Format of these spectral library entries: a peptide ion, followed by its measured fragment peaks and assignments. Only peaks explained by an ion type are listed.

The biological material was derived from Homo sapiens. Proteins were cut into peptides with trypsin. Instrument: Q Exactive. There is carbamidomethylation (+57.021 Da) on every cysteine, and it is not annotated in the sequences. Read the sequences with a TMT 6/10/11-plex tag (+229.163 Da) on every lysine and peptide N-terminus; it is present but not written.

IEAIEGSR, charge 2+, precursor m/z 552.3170
112.087 ... 11% = imm R-NH3
157.133 ... 10% = AI-CO internal
158.092 ... 34% = y1-NH3
173.092 ... 5% = EA-CO internal
175.119 ... 50% = y1
185.128 ... 6% = AI internal
201.087 ... 10% = EA internal
215.139 ... 3% = IE-CO internal
230.170 ... 100% = tag ion
243.134 ... 8% = IE internal
245.124 ... 9% = y2-NH3
262.150 ... 5% = y2
296.160 ... 4% = EAI-H2O internal
301.161 ... 4% = y3-H2O
302.145 ... 9% = y3-NH3
314.171 ... 10% = EAI internal
315.259 ... 21% = a1
319.172 ... 36% = y3
343.254 ... 20% = b1
431.188 ... 6% = y4-NH3
444.302 ... 7% = a2
448.214 ... 5% = y4
472.296 ... 45% = b2
515.338 ... 10% = a3
543.334 ... 61% = b3
561.301 ... 3% = y5
628.425 ... 7% = a4
632.336 ... 20% = y6
656.417 ... 24% = b4
761.378 ... 15% = y7
785.459 ... 13% = b5
842.483 ... 6% = b6
Assignment confidence: 0.99